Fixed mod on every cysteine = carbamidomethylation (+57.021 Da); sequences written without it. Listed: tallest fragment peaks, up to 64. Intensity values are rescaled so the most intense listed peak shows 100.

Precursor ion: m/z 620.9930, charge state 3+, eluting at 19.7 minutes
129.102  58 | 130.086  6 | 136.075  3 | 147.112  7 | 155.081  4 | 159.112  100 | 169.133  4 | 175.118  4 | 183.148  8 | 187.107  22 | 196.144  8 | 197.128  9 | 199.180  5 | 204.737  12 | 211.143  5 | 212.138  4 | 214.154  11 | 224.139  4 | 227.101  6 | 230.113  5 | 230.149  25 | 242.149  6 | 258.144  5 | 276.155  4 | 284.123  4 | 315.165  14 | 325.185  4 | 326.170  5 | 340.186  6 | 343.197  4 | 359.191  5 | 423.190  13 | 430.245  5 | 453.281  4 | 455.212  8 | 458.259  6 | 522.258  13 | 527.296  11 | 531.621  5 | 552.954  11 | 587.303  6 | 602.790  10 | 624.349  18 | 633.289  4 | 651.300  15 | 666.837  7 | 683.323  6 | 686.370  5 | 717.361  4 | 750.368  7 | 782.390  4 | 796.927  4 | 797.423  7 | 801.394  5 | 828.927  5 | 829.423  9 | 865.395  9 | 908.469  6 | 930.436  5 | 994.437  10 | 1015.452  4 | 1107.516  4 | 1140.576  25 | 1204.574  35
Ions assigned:
| m/z | ion |
|---|---|
| 147.112 | y1 |
| 276.155 | y2 |
| 423.190 | y3 |
| 522.258 | y4 |
| 651.300 | y5 |
| 750.368 | y6 |
| 865.395 | y7 |
| 994.437 | y8 |
| 1107.516 | y9 |
| 1204.574 | y10 |
| 602.790 | y10^2+ |
| 666.837 | y11^2+ |
| 717.361 | y12^2+ |
| 187.107 | b2 |
| 315.165 | b3 |
| 129.102 | y1-H2O |
| 130.086 | y1-NH3 |
| 258.144 | y2-H2O |
| 359.191 | y3-CH4SO |
| 458.259 | y4-CH4SO |
| 587.303 | y5-CH4SO |
| 633.289 | y5-H2O |
| 686.370 | y6-CH4SO |
| 801.394 | y7-CH4SO |
| 930.436 | y8-CH4SO |
| 1140.576 | y10-CH4SO |
| 828.927 | y14-H2O^2+ |
| 829.423 | y14-NH3^2+ |
| 159.112 | a2 |
| 183.148 | int PL-CO |
| 211.143 | int PL |
| 212.138 | int TK-H2O |
| 214.154 | int QI-CO |
| 230.149 | int TK |
| 242.149 | int QI |
| 325.185 | int QIT-H2O |
| 340.186 | int PLE |
| 343.197 | int QIT |
| 455.212 | int PLED |
| 683.323 | int PLEDVE |
Candidates, best first:
  SVQITKPLEDVEVM(ox)EK	confident
PTMs: oxidation on M14; Chemical formula: C80H137N19O29S; Bond coverage: 14 of 15; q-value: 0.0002; From protein: non-specific serine/threonine protein kinase (Obscn, J9JIB2); Taxon: Mus musculus; Observed mass: 1859.957 Da; Residues the ladder does not order: S1-V2

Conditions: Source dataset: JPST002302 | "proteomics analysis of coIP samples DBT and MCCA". Organism(s): Mus musculus. The sample: genotype: wild type; treatment: anti-MCCA antibody pull-down. The proteins underwent trypsin digestion. MS2 spectra: HCD, acquired on Q Exactive.